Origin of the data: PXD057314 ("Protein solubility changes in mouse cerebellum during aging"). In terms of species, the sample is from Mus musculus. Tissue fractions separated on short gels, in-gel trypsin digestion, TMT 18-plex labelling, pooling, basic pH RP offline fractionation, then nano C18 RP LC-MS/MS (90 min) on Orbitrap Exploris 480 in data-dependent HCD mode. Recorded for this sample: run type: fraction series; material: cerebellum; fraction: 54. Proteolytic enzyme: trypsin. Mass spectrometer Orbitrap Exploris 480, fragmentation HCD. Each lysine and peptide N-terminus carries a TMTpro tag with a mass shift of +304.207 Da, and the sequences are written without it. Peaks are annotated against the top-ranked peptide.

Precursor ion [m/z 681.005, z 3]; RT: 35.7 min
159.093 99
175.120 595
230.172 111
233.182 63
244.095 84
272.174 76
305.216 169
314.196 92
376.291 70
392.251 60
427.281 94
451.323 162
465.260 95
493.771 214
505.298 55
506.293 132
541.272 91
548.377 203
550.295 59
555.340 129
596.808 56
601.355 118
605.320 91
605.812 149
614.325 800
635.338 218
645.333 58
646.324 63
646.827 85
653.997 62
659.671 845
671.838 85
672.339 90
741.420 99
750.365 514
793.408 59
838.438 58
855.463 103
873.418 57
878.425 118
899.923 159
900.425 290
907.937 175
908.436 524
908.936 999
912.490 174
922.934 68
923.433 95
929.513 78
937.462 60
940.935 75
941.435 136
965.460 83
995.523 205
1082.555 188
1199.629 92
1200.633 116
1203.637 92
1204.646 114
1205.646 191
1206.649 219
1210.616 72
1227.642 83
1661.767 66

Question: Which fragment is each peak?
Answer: 175.120 -> y1, 929.513 -> y7, 465.260 -> y7++, 646.324 -> y10++, 392.251 -> b1, 506.293 -> b2, 635.338 -> b3, 750.365 -> b4, 878.425 -> b5, 965.460 -> b6, 314.196 -> y2-NH3, 427.281 -> y3-NH3, 555.340 -> y4-NH3, 741.420 -> y5-NH3, 855.463 -> y6-NH3, 912.490 -> y7-NH3, 1227.642 -> y10-CH4SO, 614.325 -> y10-CH4SO++, 937.462 -> a6, 659.671 -> prec-CH4SO+++, 159.093 -> imm. W, 305.216 -> whole tag, 646.827 -> y10++ 13C

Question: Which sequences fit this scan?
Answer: SNEDQSM[Oxidation]GNWQIRR
How sure: confident, 99%
Not ruled out: none

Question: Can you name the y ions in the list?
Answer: y1, y7 and y10.